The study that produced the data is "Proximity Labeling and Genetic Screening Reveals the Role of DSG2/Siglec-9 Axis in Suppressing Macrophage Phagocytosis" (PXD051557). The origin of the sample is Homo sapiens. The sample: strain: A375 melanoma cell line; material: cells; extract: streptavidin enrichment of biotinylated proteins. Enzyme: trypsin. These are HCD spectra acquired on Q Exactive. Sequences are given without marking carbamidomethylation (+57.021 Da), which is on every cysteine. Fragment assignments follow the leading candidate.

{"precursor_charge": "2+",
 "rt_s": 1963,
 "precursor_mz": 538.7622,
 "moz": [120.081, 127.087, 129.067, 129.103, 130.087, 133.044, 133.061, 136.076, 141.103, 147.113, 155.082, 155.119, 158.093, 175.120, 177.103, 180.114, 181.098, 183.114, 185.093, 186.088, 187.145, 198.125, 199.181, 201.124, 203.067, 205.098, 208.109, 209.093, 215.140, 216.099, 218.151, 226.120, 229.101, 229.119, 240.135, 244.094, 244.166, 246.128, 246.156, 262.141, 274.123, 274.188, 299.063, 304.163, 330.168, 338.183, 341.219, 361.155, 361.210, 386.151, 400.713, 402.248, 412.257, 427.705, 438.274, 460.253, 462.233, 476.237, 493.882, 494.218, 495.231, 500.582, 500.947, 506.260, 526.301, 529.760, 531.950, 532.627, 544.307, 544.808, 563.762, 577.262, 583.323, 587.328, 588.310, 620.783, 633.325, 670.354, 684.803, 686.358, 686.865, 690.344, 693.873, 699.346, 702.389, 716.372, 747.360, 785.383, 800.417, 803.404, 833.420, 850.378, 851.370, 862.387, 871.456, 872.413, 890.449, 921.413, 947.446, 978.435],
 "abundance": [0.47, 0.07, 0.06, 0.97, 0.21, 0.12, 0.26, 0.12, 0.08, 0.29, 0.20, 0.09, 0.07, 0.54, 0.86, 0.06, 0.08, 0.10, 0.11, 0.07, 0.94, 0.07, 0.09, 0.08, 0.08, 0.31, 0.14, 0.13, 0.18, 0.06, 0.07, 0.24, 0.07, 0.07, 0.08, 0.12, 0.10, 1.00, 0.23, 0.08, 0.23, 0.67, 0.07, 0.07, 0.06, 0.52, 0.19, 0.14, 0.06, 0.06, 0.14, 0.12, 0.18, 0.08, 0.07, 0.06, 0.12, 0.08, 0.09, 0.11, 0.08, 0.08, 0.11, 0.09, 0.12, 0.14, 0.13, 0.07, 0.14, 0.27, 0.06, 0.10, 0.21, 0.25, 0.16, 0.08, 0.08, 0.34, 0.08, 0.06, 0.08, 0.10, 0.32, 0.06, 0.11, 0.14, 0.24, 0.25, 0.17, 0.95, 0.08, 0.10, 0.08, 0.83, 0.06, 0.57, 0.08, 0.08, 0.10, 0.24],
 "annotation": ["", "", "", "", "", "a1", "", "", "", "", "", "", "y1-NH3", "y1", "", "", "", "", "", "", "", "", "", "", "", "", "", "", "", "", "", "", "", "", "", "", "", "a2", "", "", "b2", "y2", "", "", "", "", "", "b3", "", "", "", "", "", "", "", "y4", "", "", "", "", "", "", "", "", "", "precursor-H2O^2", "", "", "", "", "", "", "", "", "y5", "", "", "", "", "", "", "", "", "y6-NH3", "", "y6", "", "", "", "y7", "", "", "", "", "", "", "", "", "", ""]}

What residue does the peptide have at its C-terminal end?
Arginine [R].

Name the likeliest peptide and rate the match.
1. CLSQQADVR, probability 99%

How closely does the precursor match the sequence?
The deviation from the calculated m/z of 538.7613 is +1.7 ppm.